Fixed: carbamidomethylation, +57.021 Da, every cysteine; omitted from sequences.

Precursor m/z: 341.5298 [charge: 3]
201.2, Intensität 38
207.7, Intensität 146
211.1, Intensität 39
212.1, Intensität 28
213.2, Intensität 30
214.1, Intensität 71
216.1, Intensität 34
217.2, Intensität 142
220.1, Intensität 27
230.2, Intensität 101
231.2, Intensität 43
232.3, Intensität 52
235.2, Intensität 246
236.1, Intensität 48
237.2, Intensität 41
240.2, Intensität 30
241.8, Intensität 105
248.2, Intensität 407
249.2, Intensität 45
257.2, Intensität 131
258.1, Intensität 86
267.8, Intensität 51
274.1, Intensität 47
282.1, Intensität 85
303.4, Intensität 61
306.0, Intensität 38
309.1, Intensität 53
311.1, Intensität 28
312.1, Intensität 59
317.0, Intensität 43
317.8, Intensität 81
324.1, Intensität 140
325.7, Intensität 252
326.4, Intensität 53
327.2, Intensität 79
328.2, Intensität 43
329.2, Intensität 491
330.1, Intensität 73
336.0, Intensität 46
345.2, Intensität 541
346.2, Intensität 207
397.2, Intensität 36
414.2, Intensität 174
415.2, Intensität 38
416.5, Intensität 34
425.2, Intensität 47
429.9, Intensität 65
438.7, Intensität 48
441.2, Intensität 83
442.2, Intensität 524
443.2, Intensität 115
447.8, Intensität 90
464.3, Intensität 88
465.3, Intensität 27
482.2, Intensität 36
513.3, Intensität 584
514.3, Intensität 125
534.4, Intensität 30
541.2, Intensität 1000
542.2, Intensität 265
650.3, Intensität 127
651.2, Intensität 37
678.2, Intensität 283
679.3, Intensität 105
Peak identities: 248.2 = y2 +TK | 345.2 = y3 +P | 482.2 = y4 +H | 241.8 = y4²⁺ | 214.1 = b2 +GR | 329.2 = b3 +D | 442.2 = b4 +I | 541.2 = b5 +V | 678.2 = b6 +H | 438.7 = b8²⁺ +PT | 327.2 = y3-H2O | 282.1 = y5-H2O²⁺ | 311.1 = b3-H2O | 443.2 = b4 M+1 | 542.2 = b5 M+1 | 679.3 = b6 M+1
Putative peptide: GRDIVHPTK
Estimated confidence: confident
Modified residues: none; Formula: C44H75N15O13; Mass error: +0.7 ppm; Bond coverage: 7 of 8; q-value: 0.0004; Species: Bacillus subtilis; Neutral mass: 1021.568 Da

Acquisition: In terms of species, the sample is from Bacillus subtilis subsp. subtilis NCIB 3610 = ATCC 6051 = DSM 10. Conditions of this sample: strain: NCIB 3610; material: pellicle biofilm cells; time: 28 h. Cleavage enzyme: trypsin. Precursor fragmentation: HCD. Expect fragment mass errors of up to 0.5 m/z.